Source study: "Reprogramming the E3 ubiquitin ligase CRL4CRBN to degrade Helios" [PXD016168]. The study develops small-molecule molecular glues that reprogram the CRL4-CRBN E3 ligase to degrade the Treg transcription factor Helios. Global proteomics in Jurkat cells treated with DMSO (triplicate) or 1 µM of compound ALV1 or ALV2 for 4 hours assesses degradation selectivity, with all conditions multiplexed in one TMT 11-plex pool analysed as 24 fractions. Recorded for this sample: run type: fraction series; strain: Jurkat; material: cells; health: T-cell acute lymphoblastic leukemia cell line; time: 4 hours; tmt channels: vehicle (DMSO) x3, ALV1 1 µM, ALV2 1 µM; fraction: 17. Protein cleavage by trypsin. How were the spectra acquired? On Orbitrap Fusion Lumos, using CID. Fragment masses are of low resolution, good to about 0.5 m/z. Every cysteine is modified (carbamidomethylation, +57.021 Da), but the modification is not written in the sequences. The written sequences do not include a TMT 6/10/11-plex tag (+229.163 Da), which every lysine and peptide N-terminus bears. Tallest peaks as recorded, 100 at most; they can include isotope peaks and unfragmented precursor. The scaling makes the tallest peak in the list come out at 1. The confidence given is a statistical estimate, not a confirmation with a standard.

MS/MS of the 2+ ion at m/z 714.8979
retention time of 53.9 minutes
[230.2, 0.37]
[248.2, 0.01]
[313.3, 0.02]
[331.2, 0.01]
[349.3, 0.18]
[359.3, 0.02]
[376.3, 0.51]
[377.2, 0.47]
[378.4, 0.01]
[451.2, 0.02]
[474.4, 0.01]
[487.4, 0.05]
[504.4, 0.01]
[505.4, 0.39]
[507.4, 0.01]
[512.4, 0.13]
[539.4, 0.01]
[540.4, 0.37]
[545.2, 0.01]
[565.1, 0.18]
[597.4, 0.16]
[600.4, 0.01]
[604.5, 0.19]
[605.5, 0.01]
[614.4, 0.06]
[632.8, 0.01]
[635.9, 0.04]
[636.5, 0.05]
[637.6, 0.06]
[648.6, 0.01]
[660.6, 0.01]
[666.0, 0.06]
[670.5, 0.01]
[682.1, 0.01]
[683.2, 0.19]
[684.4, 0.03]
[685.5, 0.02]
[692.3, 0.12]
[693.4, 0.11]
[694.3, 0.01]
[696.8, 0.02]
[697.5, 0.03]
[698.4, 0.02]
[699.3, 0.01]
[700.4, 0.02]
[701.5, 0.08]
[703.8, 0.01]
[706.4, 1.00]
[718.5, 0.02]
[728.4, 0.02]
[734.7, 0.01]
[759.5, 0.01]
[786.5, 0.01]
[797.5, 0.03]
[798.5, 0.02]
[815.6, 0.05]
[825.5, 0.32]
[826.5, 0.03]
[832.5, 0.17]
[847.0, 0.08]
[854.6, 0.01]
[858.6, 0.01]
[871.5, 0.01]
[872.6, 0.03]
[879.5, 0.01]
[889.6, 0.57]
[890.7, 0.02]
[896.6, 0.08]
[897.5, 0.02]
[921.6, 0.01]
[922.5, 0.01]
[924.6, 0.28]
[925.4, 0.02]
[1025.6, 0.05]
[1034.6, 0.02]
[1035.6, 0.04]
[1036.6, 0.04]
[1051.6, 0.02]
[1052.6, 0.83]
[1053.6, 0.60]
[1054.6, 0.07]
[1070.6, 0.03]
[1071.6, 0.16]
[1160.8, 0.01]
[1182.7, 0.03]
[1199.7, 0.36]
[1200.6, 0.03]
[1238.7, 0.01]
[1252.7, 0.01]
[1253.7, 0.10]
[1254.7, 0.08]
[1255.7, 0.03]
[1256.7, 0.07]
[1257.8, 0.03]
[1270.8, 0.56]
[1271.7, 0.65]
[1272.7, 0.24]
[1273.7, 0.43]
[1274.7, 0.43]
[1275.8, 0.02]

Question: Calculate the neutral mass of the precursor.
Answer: 1427.781 Da, i.e. (m/z − 1.00728) × 2.

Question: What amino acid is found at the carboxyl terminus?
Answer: Lysine, symbol K.

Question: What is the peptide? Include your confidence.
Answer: FYGNNVEK
Estimated confidence: 0.99

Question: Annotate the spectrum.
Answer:
- 349.3: a1
- 376.3: y1
- 487.4: y2-H2O
- 505.4: y2
- 512.4: a2
- 540.4: b2
- 597.4: b3
- 604.5: y3
- 605.5: y3 M+1
- 700.4: y4-H2O
- 701.5: y4-NH3
- 706.4: precursor-H2O++
- 797.5: a5
- 815.6: y5-NH3
- 825.5: b5
- 826.5: b5 M+1
- 832.5: y5
- 872.6: y6-NH3
- 889.6: y6
- 890.7: y6 M+1
- 896.6: a6
- 924.6: b6
- 925.4: b6 M+1
- 1025.6: a7
- 1034.6: y7-H2O
- 1052.6: y7

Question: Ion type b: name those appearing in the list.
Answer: b2, b3, b5 and b6.

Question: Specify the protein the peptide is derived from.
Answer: Sentrin-specific protease 6 (SENP6, Q9GZR1), residues 275 to 282.

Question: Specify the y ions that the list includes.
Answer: y1, y2, y3, y5, y6 and y7.

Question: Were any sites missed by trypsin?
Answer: None were missed.